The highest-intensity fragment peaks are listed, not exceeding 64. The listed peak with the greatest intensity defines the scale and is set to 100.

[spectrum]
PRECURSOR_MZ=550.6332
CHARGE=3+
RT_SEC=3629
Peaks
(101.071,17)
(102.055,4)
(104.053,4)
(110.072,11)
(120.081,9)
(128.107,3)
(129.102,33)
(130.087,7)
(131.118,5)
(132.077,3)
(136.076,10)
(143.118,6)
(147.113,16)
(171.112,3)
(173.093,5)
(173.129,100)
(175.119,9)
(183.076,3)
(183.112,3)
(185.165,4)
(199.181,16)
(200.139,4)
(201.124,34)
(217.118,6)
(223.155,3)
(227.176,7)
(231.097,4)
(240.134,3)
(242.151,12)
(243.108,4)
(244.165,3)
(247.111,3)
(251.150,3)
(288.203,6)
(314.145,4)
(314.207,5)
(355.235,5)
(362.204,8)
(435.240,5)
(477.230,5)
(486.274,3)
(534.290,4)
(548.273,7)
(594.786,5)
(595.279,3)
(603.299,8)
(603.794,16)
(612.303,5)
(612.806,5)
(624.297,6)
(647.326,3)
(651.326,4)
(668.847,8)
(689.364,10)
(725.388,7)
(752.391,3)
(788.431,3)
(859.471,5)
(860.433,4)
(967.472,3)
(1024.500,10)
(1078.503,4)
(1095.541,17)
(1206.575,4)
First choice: TVILQAGTNKFDSQK
Est. probability: 0.99
Alternatives: nothing close
Mods: none | Molecular formula: C72H120N20O24 | Monoisotopic mass: 1648.8784 Da | Matched intensity: 71% | Cleavages seen: 11 of 14 | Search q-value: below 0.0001 | Precursor neutral mass: 1648.878 Da | Order not fixed by the main ion series: T1-V2, T8-N9, S13-Q14
Ions assigned:
* 147.113 = y1
* 362.204 = y3
* 477.230 = y4
* 624.297 = y5
* 752.391 = y6
* 967.472 = y8
* 1024.500 = y9
* 1095.541 = y10
* 548.273 = y10++
* 612.303 = y11++
* 668.847 = y12++
* 725.388 = y13++
* 201.124 = b2
* 314.207 = b3
* 129.102 = y1-H2O
* 130.087 = y1-NH3
* 173.093 = y3-NH3++
* 1078.503 = y10-NH3
* 1206.575 = y11-NH3
* 603.299 = y11-H2O++
* 603.794 = y11-NH3++
* 183.112 = b2-H2O
* 173.129 = a2
* 199.181 = IL-CO internal
* 227.176 = IL internal
* 242.151 = LQ internal
* 355.235 = ILQ internal
* 101.071 = Imm-Q
* 120.081 = Imm-F
* 612.806 = y11++ isotope

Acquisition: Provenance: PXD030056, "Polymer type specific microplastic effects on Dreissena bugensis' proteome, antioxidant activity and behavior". Species of origin: Dreissena rostriformis bugensis. Recorded for this sample: material: digestive gland. Digestion of the proteins employed trypsin. Acquisition instrument: Q Exactive HF-X.